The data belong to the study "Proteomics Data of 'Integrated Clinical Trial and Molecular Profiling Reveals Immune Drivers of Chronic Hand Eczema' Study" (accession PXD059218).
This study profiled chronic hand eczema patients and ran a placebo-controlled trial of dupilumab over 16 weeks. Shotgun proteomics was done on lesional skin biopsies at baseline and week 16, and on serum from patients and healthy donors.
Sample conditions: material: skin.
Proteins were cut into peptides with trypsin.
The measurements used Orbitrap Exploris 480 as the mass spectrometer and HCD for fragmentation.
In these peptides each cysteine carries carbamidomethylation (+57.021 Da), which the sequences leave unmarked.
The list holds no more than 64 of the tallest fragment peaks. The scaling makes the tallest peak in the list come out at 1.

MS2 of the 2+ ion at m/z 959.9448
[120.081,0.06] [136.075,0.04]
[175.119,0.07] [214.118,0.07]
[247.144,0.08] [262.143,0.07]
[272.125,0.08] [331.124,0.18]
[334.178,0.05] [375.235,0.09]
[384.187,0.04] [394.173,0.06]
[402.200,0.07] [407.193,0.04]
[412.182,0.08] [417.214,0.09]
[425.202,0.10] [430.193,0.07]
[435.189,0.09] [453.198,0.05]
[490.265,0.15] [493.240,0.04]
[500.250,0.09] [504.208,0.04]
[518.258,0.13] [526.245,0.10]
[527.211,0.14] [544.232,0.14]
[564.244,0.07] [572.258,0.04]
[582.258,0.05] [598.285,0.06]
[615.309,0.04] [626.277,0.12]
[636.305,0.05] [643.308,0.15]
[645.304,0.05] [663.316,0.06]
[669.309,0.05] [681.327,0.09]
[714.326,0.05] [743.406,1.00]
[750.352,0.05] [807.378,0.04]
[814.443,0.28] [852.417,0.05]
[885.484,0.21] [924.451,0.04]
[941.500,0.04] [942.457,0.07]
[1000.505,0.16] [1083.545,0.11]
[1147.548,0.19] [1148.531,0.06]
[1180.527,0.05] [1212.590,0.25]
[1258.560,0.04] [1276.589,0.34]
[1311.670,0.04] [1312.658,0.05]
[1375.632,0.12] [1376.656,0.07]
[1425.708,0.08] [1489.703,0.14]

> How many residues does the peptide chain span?
Residue count: 19.

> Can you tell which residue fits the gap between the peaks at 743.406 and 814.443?
The gap equals 71.037 and corresponds to alanine (A), which has a residue mass of 71.037.

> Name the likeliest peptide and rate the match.
1. TGGDVNVEM(ox)DAAPGVDLSR	0.99

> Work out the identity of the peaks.
175.119 y1+; 214.118 internal VN; 272.125 internal GDV; 331.124 b4+; 375.235 y3+; 402.200 a5+; 412.182 b5-H2O+; 430.193 b5+; 490.265 y4+; 527.211 b6-NH3+; 544.232 b6+; 615.309 a7+; 626.277 b7-NH3+; 643.308 b7+; 743.406 y7+; 814.443 y8+; 885.484 y9+; 1000.505 y10+; 1083.545 y11-CH4SO+; 1147.548 y11+; 1212.590 y12-CH4SO+; 1258.560 y12-H2O+; 1276.589 y12+; 1375.632 y13+; 1425.708 y14-CH4SO+; 1489.703 y14+

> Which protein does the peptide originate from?
Keratin, type I cytoskeletal 16 (KRT16, P08779), residues 266 to 284.

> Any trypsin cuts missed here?
The peptide contains none.

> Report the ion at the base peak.
The signal at m/z 743.406 is annotated y7+: the last 7 residues (PGVDLSR), charge 1+.

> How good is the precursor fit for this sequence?
The calculated m/z comes out at 959.9442, for an error of +0.6 ppm.